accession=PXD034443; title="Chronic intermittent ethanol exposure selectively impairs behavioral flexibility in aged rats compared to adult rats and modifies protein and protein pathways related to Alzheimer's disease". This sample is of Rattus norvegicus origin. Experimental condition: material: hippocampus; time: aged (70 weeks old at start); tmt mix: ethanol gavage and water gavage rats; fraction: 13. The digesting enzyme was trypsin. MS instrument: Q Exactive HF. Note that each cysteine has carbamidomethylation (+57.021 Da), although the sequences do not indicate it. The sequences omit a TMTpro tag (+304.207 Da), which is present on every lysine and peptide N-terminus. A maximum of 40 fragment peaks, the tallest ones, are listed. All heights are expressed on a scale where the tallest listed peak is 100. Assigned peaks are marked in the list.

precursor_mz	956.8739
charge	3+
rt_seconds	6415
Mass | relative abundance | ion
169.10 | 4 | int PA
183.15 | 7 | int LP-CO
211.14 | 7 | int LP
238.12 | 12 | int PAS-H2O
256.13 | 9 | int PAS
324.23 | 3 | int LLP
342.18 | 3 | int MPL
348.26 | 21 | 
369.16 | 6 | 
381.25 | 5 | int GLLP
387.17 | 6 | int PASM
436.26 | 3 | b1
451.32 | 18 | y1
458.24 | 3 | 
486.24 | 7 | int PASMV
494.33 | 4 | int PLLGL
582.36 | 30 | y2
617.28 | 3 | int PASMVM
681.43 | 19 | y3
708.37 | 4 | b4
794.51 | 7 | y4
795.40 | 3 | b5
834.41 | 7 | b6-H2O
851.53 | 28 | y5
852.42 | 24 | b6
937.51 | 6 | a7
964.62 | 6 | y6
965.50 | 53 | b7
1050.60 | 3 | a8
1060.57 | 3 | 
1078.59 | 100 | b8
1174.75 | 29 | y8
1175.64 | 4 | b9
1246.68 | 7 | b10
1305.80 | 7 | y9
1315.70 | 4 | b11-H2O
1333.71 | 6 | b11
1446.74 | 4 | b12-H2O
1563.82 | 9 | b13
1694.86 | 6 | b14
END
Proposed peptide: MSANSGLLPASMVMPLLGLVMK [99%]
Precursor mass error: -0.3 ppm | Intensity explained: 93% | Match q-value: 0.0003 | Protein: dolichol kinase (Dolk, D3ZLM6) | Position in protein: 75-96 | Precursor neutral mass: 2867.600 Da